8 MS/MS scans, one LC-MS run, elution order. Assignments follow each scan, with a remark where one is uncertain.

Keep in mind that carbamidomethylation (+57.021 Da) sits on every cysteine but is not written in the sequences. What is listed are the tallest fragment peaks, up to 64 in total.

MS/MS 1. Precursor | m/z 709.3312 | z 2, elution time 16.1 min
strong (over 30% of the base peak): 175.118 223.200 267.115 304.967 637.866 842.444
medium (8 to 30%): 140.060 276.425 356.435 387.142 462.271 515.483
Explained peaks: y_1+ +R 175.118 | y_4+ +TSV 462.271 | y_8+ 842.444 | a_2+ 267.115
Likeliest peptide: MYSGHGSHVTSVR
Probability correct: 0.90
Elemental formula: C59H92N20O19S
Species: Mus musculus
Residues whose order the peaks leave open: M1-H5, G6-V9, T10-V12

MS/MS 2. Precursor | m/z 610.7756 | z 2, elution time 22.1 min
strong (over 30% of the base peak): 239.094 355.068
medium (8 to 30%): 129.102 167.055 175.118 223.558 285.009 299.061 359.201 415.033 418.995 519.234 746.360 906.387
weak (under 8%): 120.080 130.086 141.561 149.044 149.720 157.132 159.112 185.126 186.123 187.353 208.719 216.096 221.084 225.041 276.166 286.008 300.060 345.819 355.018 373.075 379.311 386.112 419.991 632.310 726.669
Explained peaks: y_1+ +R 175.118 | y_3+ +PS 359.201 | y_4+ +C 519.234 | y_5+ +L 632.310 | y_6+ +N 746.360 | y_7+ +C 906.387 | a_2+ 159.112
Likeliest peptide: VSQCNLCPSR
Probability correct: 0.99
Elemental formula: C47H81N17O17S2
Species: Mus musculus
Residues whose order the peaks leave open: V1-Q3, P8-S9

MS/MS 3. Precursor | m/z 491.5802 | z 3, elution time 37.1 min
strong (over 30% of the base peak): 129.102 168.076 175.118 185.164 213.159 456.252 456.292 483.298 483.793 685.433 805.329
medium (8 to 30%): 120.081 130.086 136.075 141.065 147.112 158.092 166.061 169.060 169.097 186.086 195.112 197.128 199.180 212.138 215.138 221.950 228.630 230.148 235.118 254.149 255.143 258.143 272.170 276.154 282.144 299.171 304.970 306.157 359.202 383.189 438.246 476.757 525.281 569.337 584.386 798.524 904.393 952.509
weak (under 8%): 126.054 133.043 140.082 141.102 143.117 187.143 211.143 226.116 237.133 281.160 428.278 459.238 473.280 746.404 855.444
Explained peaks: y_1+ +R 175.118 | y_2+ +P 272.170 | y_3+ +S 359.202 | y_4+ +P 456.252 | y_4++ 228.630 | y_5+ +L 569.337 | b_4+ 459.238 | b_7+ +CAD 805.329 | b_8+ +V 904.393 | y_1-NH3+ 158.092 | y_2-NH3+ 255.143 | y_4-H2O+ 438.246 | int(PSP) 282.144 | Imm-C(cam) 133.043
Likeliest peptide: KAQMCADVLPSPR
Probability correct: 0.99
Elemental formula: C61H105N19O19S2
Species: Mus musculus
Residues whose order the peaks leave open: K1-M4, C5-D7

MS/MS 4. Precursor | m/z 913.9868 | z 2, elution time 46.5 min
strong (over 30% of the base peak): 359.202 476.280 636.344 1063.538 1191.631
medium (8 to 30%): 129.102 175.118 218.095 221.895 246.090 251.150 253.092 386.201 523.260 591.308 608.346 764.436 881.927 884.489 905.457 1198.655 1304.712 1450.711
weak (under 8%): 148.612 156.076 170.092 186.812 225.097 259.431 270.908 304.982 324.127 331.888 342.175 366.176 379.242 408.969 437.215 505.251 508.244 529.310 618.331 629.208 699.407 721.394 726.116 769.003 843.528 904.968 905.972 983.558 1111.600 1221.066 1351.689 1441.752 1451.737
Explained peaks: y_1+ +R 175.118 | y_4+ +STL 476.280 | y_5+ +D 591.308 | y_9+ 1063.538 | y_10+ +K 1191.631 | y_11+ +L 1304.712 | y_12++ +H 721.394 | b_4+ 386.201 | b_5+ +H 523.260 | b_6+ +L 636.344 | b_7+ +K 764.436 | b_12+ 1351.689 | b_5-H2O+ 505.251 | b_6-H2O+ 618.331 | a_6+ 608.346 | int(DH-CO) 225.097 | int(HL) 251.150 | int(DH) 253.092 | int(ADH) 324.127 | int(DHL) 366.176 | int(HLK) 379.242 | int(ADHL) 437.215
Likeliest peptide: KAADHLKPFLDDSTLR
Probability correct: 0.90
Elemental formula: C81H131N23O25
Species: Mus musculus
Residues whose order the peaks leave open: K1-D4, P8-D11, S13-L15

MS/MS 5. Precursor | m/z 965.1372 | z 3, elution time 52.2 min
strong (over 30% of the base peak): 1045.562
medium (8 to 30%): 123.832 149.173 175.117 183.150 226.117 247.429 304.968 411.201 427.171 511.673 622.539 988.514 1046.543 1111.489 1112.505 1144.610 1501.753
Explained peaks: y_1+ +R 175.117 | y_10+ 1045.562 | y_11+ +V 1144.610 | y_15+ 1501.753 | b_4+ 427.171 | b_11+ 1111.489 | int(PQ) 226.117
Likeliest peptide: AM(ox)HAPSTSSPQPLAGGNEVGPSTQLSSLR
Probability correct: 0.60

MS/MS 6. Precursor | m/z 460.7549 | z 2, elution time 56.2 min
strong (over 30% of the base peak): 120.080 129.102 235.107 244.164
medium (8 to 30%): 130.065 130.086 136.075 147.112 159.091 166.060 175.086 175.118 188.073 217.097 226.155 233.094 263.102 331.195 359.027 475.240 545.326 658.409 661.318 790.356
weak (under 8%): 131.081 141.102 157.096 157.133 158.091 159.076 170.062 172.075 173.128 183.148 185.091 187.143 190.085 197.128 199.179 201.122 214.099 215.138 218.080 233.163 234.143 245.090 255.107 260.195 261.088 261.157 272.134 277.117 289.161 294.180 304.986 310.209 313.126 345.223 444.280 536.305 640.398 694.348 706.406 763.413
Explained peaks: y_1+ +K 147.112 | y_2+ +I 260.195 | y_5+ +EGV 545.326 | y_6+ +L 658.409 | b_2+ +DF 263.102 | b_6+ 661.318 | y_1-H2O+ 129.102 | y_1-NH3+ 130.086 | y_6-H2O+ 640.398 | b_2-H2O+ 245.090 | a_2+ 235.107 | int(GV) 157.096 | int(FL-CO) 233.163 | int(FL) 261.157 | Imm-F 120.080
Likeliest peptide: DFLEGVIK
Probability correct: 0.85
Alternative assignments: DFAVDIIK - 0.05
The fragments do not clearly separate these candidates.
Elemental formula: C43H69N9O13
Species: Mus musculus
Residues whose order the peaks leave open: D1-F2, E4-V6

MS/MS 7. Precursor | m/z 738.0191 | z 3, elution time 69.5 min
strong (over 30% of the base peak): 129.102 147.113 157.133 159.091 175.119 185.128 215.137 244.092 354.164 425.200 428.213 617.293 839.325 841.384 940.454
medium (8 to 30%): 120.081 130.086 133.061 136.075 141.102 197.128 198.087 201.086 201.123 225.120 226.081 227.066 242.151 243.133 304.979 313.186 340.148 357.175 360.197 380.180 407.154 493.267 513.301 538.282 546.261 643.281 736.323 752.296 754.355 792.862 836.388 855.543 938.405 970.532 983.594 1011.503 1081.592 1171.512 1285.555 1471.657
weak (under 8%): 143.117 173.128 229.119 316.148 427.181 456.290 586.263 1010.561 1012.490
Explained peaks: y_1+ +R 175.119 | y_3+ +QG 360.197 | y_5+ +GE 546.261 | y_6+ +A 617.293 | y_7+ +H 754.355 | y_8+ +S 841.384 | y_9+ +V 940.454 | y_10+ +A 1011.503 | y_11+ +C 1171.512 | y_11++ 586.263 | y_12+ +N 1285.555 | y_12++ 643.281 | y_13+ +W 1471.657 | y_13++ 736.323 | y_14++ +L 792.862 | y_15++ +S 836.388 | b_2+ +AL 185.128 | b_3+ +Q 313.186 | b_4+ +D 428.213 | a_2+ 157.133 | int(IS-CO) 173.128 | int(IS) 201.123 | int(DI) 229.119 | int(LQ) 242.151 | int(QD) 244.092 | int(DIS) 316.148 | int(LQD) 357.175 | Imm-W 159.091
Likeliest peptide: ALQDISLWNCAVSHAGEQGR
Probability correct: 0.99
Elemental formula: C93H146N30O31S
Species: Mus musculus
Residues whose order the peaks leave open: A1-L2, G16-E17, Q18-G19

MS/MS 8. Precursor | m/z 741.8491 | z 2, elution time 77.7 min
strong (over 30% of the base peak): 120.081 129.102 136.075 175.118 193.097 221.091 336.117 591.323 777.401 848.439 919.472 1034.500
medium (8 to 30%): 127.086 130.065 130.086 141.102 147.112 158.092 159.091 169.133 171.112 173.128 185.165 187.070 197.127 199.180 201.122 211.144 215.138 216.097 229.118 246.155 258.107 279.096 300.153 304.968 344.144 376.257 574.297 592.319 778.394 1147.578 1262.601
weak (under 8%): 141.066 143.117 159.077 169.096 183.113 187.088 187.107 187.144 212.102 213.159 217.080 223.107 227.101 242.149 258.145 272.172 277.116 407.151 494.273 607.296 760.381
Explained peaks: y_1+ +R 175.118 | y_2+ +A 246.155 | y_4+ +TF 494.273 | y_5+ +P 591.323 | y_6+ +W 777.401 | y_7+ +A 848.439 | y_8+ +A 919.472 | y_9+ +D 1034.500 | y_10+ +L 1147.578 | y_10++ 574.297 | y_11+ +D 1262.601 | b_2+ +GY 221.091 | b_3+ +D 336.117 | y_1-NH3+ 158.092 | y_6-NH3+ 760.381 | a_2+ 193.097 | int(DA-CO) 159.077 | int(DA) 187.070 | int(DL-CO) 201.122 | int(DL) 229.118 | int(DAA) 258.107 | int(YD) 279.096 | int(LDA) 300.153 | int(DLD) 344.144 | Imm-F 120.081 | Imm-Y 136.075 | Imm-W 159.091
Likeliest peptide: GYDLDAAWPTFAR
Probability correct: 0.99
Elemental formula: C69H95N17O20
Species: Mus musculus
Residues whose order the peaks leave open: G1-Y2, T10-F11

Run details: The sample analysed here came from Mus musculus. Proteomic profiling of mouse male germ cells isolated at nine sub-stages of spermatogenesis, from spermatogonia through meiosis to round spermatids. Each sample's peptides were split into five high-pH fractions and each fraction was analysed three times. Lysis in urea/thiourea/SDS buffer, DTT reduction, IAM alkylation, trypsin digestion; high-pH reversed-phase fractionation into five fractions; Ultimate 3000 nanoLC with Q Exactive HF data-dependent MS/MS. Sample details: material: male germ cells; fraction: fraction 3. Digestion: trypsin. Setup: Q Exactive HF, HCD.